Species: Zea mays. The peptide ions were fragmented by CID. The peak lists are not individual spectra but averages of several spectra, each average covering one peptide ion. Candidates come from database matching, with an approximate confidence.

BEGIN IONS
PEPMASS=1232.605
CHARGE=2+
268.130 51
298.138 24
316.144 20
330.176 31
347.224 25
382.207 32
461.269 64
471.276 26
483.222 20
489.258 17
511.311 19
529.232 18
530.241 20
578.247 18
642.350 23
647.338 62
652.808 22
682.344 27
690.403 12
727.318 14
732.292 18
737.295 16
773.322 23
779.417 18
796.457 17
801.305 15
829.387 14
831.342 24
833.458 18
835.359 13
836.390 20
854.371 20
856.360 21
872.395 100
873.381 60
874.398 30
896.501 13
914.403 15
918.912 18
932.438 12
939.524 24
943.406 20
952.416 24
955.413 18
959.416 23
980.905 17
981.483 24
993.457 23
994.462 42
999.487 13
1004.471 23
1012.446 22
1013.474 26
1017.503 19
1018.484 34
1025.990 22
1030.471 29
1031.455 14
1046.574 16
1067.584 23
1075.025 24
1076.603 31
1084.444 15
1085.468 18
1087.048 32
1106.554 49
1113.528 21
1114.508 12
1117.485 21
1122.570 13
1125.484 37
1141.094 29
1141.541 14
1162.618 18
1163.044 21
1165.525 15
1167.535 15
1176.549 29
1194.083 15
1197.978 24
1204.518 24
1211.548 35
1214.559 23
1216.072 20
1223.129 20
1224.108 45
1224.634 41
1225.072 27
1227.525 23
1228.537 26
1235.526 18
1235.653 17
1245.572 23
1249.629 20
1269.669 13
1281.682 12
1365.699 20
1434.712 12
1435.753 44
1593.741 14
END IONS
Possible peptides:
1. DSLVDDQVSASQIINTMWNSLK (almost certain, 99%)
Formula: C105H170N28O38S; Calculated monoisotopic mass: 2463.1952 Da; Cleavages seen: 13 of 21
Ions assigned: y3 at 347.224, y4 at 461.269, y5 at 647.338, y8 at 993.457, y9 at 1106.554, y12 at 1434.712, y19 2+ at 1075.025, b3 at 316.144, b5 at 530.241, b7 at 773.322, b8 at 872.395, b9 at 959.416, b10 at 1030.471, b11 at 1117.485, b12 at 1245.572, y20-H2O 2+ at 1122.570, b3-H2O at 298.138, b8-H2O at 854.371, b10-H2O at 1012.446, b12-H2O at 1227.525, b12-NH3 at 1228.537, p-NH3 2+ at 1224.108